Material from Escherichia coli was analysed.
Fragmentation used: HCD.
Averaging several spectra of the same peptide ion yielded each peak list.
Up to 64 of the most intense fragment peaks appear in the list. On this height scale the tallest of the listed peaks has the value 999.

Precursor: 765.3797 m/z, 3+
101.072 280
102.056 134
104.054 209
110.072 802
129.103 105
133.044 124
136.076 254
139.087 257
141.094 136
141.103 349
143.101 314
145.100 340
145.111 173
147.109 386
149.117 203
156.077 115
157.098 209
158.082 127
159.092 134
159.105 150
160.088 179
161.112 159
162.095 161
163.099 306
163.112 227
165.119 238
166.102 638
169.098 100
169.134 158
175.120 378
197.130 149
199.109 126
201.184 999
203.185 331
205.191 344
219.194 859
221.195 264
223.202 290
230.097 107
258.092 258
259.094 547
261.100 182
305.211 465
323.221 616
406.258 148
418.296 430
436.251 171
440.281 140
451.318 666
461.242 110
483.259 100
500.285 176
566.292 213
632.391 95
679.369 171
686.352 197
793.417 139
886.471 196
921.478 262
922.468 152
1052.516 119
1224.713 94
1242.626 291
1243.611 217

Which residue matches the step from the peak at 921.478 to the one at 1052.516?
Between the peaks lies a gap of 131.038, matching methionine (M), for which the residue mass is 131.040.

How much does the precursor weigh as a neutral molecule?
2293.117 Da = 3 × (m/z − 1.00728).

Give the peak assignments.
175.120 → y1
500.285 → y4
686.352 → y6
886.471 → y8
1242.626 → y11
406.258 → b1
566.292 → b2
679.369 → b3
793.417 → b4
921.478 → b5
1052.516 → b6
483.259 → y4-NH3
101.072 → imm. Q
102.056 → imm. E
104.054 → imm. M
133.044 → imm. C(cam)
305.211 → tag ion
922.468 → b5 isotope
1243.611 → y11 isotope

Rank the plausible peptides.
(itraq8)-TC(cam)INQMPC(cam)VSLGEPVER
Conf.: firm

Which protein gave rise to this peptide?
DNA-directed RNA polymerase subunit beta (rpoB, P0A8V2), residues 763 to 779.

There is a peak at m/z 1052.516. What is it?
m/z 1052.516 is identified as b6, representing the first 6 residues (TCINQM), charge 1+.

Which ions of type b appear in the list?
b1, b2, b3, b4, b5 and b6.